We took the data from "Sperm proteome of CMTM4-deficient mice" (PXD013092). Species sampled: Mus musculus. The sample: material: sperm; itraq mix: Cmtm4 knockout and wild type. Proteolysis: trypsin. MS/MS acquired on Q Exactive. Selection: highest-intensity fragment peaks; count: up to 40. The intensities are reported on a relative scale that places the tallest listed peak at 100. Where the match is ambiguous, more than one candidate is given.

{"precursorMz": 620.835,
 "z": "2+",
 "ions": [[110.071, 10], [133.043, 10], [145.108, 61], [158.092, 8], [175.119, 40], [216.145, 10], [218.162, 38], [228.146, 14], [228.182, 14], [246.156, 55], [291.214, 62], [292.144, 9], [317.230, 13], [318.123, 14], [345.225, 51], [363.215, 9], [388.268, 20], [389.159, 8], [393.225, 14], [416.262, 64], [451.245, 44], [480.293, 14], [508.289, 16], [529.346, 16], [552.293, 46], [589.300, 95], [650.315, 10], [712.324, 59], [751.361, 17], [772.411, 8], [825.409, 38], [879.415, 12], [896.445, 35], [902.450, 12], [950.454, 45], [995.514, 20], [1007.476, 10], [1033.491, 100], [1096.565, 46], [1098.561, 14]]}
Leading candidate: (itraq4)-TVALC(cam)TC(cam)K(itraq4), probability 99%
Modified residues: an iTRAQ 4-plex tag on the N-terminus, carbamidomethylation on C5, carbamidomethylation on C7 and an iTRAQ 4-plex tag on K8 | Molecular formula: C46[13C]6H93N13[15N]2O15S2 | Monoisotopic mass: 1239.6559 Da | Share of listed intensity explained: 59% | Bond coverage: 7 of 7 | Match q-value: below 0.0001 | Taxon: Mus musculus
Fragment ions: 291.214 (y1) | 451.245 (y2) | 552.293 (y3) | 712.324 (y4) | 825.409 (y5) | 896.445 (y6) | 995.514 (y7) | 246.156 (b1) | 345.225 (b2) | 416.262 (b3) | 529.346 (b4) | 950.454 (b7) | 879.415 (y6-NH3) | 772.411 (b6-H2O) | 218.162 (a1) | 317.230 (a2) | 388.268 (a3) | 133.043 (imm. C(cam)) | 145.108 (whole tag)